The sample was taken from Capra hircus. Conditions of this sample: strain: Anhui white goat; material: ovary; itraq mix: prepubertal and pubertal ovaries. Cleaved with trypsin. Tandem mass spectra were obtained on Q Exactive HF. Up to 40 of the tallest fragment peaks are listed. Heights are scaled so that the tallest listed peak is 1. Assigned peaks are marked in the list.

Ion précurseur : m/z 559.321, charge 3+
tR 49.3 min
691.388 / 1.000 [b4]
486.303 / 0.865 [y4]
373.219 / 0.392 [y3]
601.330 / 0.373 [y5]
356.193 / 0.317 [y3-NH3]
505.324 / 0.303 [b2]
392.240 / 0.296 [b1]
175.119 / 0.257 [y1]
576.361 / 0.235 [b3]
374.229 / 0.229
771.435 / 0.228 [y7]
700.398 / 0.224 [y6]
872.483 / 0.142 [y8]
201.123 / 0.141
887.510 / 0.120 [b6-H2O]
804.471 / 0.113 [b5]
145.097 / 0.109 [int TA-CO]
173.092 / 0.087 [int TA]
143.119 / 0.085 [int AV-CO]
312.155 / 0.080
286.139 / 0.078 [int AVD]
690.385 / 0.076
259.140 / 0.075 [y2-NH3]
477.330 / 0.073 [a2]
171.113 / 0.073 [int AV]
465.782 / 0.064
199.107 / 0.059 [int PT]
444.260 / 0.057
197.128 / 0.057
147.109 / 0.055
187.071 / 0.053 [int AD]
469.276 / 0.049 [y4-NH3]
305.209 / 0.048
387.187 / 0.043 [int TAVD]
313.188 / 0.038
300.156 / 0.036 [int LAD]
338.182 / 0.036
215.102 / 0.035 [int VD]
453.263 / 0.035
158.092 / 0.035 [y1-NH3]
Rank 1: (itraq8)-SLADLTAVDIPTR
Confidence: almost certain
Formula: C66[13C]7H126N19[15N]O24
Calculated monoisotopic mass: 1674.9459 Da
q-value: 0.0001
Protein's organism: Capra hircus
Order not fixed by the main ion series: P11-T12